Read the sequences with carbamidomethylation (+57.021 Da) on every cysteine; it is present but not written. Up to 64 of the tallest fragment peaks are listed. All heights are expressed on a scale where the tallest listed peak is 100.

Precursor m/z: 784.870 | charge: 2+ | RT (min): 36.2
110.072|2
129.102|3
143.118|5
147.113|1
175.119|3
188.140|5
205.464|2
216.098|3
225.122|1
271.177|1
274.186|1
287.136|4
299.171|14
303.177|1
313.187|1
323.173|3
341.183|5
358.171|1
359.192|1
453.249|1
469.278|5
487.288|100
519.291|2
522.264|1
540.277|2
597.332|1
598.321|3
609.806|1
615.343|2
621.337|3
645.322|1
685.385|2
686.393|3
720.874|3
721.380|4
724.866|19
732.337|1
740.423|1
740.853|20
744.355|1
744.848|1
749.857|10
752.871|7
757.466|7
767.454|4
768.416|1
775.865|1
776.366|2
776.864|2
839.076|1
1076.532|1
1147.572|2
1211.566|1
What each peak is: {"147.113": "y1", "519.291": "y4", "1211.566": "y10", "216.098": "b2", "287.136": "b3", "358.171": "b4", "129.102": "y1-H2O", "1076.532": "y9-CH4SO", "1147.572": "y10-CH4SO", "752.871": "parent-CH4SO++", "775.865": "parent-H2O++", "776.366": "parent-H2O++ M+1", "776.864": "parent-H2O++ M+2"}
Candidate: TNAAAM(+15.99)NM(+15.99)GRPFQK
Est. probability: 0.90
Molecular formula: C64H105N21O21S2; Monoisotopic mass: 1567.7235 Da; Intensity explained: 11%; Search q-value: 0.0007; Organism: Homo sapiens; Residues the ladder does not order: T1-N2, A5-R10, P11-Q13

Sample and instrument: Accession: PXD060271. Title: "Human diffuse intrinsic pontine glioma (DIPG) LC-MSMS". Species of origin: Homo sapiens. The study examines how H3.3K27M oncohistones drive CREB5/ID1 expression to sustain stem-like states in diffuse intrinsic pontine glioma (DIPG) cells, and how CREB5 works with the chromatin remodeler BRG1. This dataset is an anti-Flag immunoprecipitation mass spectrometry experiment in DIPG cells, comparing a Flag-tagged bait with an empty vector control. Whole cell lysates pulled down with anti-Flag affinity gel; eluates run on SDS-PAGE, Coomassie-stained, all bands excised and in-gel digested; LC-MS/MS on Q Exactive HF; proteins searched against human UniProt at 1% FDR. The proteins had been digested by trypsin. Recorded with HCD fragmentation (instrument: Q Exactive HF).